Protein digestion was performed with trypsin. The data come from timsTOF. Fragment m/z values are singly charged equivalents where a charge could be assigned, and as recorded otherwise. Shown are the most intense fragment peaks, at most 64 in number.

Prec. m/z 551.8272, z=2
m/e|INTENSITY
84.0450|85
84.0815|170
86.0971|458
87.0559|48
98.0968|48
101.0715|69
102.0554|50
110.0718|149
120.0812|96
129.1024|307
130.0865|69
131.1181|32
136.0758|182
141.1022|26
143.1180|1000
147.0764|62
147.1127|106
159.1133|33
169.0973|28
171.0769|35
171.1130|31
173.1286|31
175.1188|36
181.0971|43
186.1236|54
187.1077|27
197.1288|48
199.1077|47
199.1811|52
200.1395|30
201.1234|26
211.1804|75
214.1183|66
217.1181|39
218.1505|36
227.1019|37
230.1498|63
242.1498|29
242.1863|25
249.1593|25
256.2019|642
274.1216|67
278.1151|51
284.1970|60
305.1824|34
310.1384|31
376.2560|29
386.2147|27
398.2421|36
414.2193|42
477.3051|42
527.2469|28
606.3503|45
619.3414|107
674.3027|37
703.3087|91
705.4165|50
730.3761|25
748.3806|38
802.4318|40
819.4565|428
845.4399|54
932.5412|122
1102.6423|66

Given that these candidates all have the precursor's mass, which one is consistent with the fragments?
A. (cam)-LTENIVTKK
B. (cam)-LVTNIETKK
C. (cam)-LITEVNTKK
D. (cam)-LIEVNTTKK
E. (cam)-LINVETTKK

Choose E, (cam)-LINVETTKK.

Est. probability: 0.85
Fragment ions: 147.1127 y(1), 376.2560 y(3), 477.3051 y(4), 606.3503 y(5), 705.4165 y(6), 819.4565 y(7), 932.5412 y(8), 171.1130 b(1), 284.1970 b(2), 398.2421 b(3), 129.1024 y(1)-H2O, 130.0865 y(1)-NH3, 230.1498 y(4)-H2O^2+, 802.4318 y(7)-NH3, 143.1180 a(1), 256.2019 a(2), 1102.6423 precursor, 186.1236 int(NV-CO), 214.1183 int(NV), 84.0450 immonium E-H2O, 84.0815 immonium K-NH3, 86.0971 immonium L/I, 87.0559 immonium N, 102.0554 immonium E